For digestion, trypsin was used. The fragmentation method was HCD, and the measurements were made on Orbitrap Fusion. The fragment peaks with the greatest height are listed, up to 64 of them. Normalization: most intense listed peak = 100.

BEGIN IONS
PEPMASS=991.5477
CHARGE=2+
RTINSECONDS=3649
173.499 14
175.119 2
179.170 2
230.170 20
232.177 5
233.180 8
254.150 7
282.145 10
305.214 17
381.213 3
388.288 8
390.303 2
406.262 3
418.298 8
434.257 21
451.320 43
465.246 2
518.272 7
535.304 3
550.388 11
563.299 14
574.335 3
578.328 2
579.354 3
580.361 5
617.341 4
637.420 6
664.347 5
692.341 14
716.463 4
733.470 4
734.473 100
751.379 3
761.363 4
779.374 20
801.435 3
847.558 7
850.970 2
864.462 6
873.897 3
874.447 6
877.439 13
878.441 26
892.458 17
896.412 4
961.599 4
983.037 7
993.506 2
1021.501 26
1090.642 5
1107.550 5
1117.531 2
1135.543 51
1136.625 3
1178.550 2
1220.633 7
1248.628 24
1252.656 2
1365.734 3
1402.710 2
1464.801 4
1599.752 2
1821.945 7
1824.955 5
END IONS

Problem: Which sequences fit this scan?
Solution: [TMTpro]-EEESLENIPSVK[TMTpro] 0.99

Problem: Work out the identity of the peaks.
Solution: 305.214 -> tag ion, 406.262 -> a1, 434.257 -> b1, 451.320 -> y1, 535.304 -> a2, 550.388 -> y2, 563.299 -> b2, 637.420 -> y3, 664.347 -> a3, 692.341 -> b3, 716.463 -> y4-H2O, 734.473 -> y4, 751.379 -> a4, 761.363 -> b4-H2O, 779.374 -> b4, 847.558 -> y5, 864.462 -> a5, 874.447 -> b5-H2O, 892.458 -> b5, 961.599 -> y6, 983.037 -> prec-NH3^2, 993.506 -> a6, 1021.501 -> b6, 1090.642 -> y7, 1107.550 -> a7, 1117.531 -> b7-H2O, 1135.543 -> b7, 1220.633 -> a8, 1248.628 -> b8

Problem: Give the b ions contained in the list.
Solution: b1, b2, b3, b4, b5, b6, b7 and b8.